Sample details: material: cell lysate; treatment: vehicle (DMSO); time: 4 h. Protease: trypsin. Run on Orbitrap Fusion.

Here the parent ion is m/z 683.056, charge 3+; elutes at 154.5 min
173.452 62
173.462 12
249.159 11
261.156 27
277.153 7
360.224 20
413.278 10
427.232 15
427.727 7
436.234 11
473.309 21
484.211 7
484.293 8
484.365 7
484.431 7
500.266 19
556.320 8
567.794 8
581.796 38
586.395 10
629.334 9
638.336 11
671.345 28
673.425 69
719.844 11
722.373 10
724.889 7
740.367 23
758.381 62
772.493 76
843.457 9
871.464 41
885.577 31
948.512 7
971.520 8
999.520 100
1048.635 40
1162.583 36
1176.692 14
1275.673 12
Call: RGQTLDSLQYLVSLIVNK
Posterior probability: 0.99
Molecular formula: C91H155N25O28
Measured neutral mass: 2046.146 Da
Stretches of unproven order: R1-L5, N17-K18
Marked peaks: YL-CO internal (249.159), y2 (261.156), YL internal (277.153), y3 (360.224), LVSL internal (413.278), b8-H2O^2 (427.232), b8-NH3^2 (427.727), b8^2 (436.234), y4 (473.309), b9^2 (500.266), b5 (556.320), b10^2 (581.796), y5 (586.395), b11-H2O^2 (629.334), b11^2 (638.336), b6 (671.345), y6 (673.425), b7-H2O (740.367), b7 (758.381), y7 (772.493), b8 (871.464), y8 (885.577), b9 (999.520), y9 (1048.635), b10 (1162.583), y10 (1176.692), b11 (1275.673)